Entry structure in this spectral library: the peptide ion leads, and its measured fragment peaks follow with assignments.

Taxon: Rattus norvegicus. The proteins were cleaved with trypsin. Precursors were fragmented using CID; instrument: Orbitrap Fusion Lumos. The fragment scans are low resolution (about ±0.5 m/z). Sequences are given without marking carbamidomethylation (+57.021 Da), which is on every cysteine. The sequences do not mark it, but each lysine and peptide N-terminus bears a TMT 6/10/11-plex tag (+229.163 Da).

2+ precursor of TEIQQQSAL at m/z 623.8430
1044.5 20 (b(7))
1010.8 17
961.5 19
960.9 28
957.5 56 (b(6))
871.4 21
829.4 38 (b(5))
766.4 19
716.3 16
701.3 45 (b(4))
693.4 33
674.2 108 (y(6))
641.0 34
614.9 327 (parent-H2O²⁺)
612.1 22
606.0 44
601.9 18
593.2 24
591.9 21
588.3 27
579.8 20
573.3 32 (b(3))
564.5 114
559.4 26
558.3 205
549.3 999
548.5 17
546.3 27 (y(5))
540.6 22
535.9 32
533.3 18
531.5 15
522.8 121
513.7 142
500.6 24
479.3 99
473.3 49
460.1 16
418.2 28 (y(4))
376.2 46
Assignment confidence: 99%

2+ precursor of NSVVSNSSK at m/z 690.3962
1225.7 160
1224.8 180
1223.7 168
1222.7 321
1221.7 325
1205.7 102
1150.7 172
1036.6 142 (y(8))
917.5 86 (b(7))
865.7 543
850.5 357 (y(6))
823.1 466
793.4 229
751.4 362 (y(5))
716.3 94 (b(5))
682.8 100
681.6 999 (parent-H2O²⁺)
675.4 109
672.6 213
669.5 211
668.4 143
664.3 175 (y(4))
660.4 174
659.0 157
658.2 206
636.8 107
629.4 205 (b(4))
617.4 98
612.8 119
612.0 105
603.3 117
587.4 182
550.3 126 (y(3))
530.3 244 (b(3))
502.3 86 (a(3))
455.8 91
431.2 117 (b(2))
376.3 114 (y(1))
344.2 98 (b(1))
230.3 134
Assignment confidence: 99%

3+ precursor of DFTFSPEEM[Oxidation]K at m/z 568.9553
1053.5 42 (b(7))
878.4 29 (y(5))
828.4 149 (b(5) 13C)
827.4 498 (b(5))
826.8 53
809.4 27 (b(5)-H2O)
781.4 27 (y(4))
761.4 33
758.3 22
741.3 30 (b(4) 13C)
740.3 87 (b(4))
674.2 38
665.4 55 (b(9)²⁺)
652.3 60 (y(3))
593.3 22 (b(3))
591.7 43 (b(8)²⁺)
562.9 125 (parent-H2O³⁺)
560.5 54
559.7 55
557.0 106 (y(7)²⁺)
555.2 25
551.0 75
547.7 92 (y(7)-H2O²⁺)
527.3 48 (b(7)²⁺)
524.3 23 (y(2) 13C)
523.3 99 (y(2))
518.4 28
512.8 92
503.2 33
483.2 103 (y(6)²⁺)
463.3 56
456.2 45
439.8 999 (y(5)²⁺)
430.8 124 (y(5)-H2O²⁺)
414.3 29 (b(5)²⁺)
376.2 107 (y(1))
365.9 37
356.1 30
326.6 33
317.8 23
Assignment confidence: 99%

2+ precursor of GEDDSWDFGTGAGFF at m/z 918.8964
1525.7 97
1524.8 64 (b(13))
1468.7 208
1467.7 111 (b(12))
1397.6 64
1396.6 46 (b(11))
1340.6 160
1339.6 141 (b(10))
1239.6 95
1238.7 63 (b(9))
1182.5 489
1181.5 364 (b(8))
1035.4 184 (b(7) 13C)
1034.5 233 (b(7))
910.4 442
909.8 60 (parent-H2O²⁺)
901.4 245 (b(6)-H2O)
891.5 94 (a(6))
888.3 116
836.8 999
827.7 382
822.9 115
813.8 138
804.4 119
803.4 119 (y(8))
763.4 481
762.7 190
754.3 116
753.6 72
734.7 341
733.3 77 (b(5))
725.7 170
699.1 59
690.3 120
657.3 141
656.3 223 (y(7))
638.3 90 (y(7)-H2O)
498.2 67 (y(5))
491.2 86
473.2 58
Assignment confidence: 99%